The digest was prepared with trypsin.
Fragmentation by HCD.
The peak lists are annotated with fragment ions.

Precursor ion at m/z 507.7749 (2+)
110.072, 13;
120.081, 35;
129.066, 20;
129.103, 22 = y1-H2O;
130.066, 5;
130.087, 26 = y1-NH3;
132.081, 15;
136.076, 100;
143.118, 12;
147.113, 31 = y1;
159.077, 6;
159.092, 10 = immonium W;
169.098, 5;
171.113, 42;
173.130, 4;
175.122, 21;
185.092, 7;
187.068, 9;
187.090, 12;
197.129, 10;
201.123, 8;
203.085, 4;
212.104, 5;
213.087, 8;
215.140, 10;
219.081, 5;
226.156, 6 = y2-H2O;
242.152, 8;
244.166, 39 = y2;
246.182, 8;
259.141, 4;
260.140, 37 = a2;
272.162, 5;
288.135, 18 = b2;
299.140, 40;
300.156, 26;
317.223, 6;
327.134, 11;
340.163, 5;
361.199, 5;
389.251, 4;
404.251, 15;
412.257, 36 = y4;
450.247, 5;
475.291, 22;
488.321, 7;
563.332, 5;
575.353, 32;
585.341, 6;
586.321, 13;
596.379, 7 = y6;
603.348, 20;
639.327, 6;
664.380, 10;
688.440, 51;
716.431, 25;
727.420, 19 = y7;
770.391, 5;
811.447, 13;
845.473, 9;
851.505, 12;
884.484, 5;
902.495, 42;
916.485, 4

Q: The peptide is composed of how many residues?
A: 9 residues.

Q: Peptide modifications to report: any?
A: No, none.

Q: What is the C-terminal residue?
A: K, that is, lysine.

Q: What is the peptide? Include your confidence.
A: TWMAIPAPK
Probability correct: 99%

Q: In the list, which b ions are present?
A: b2.

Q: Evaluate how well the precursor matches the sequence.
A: m/z calculated: 507.7757. Resulting error: -1.6 ppm.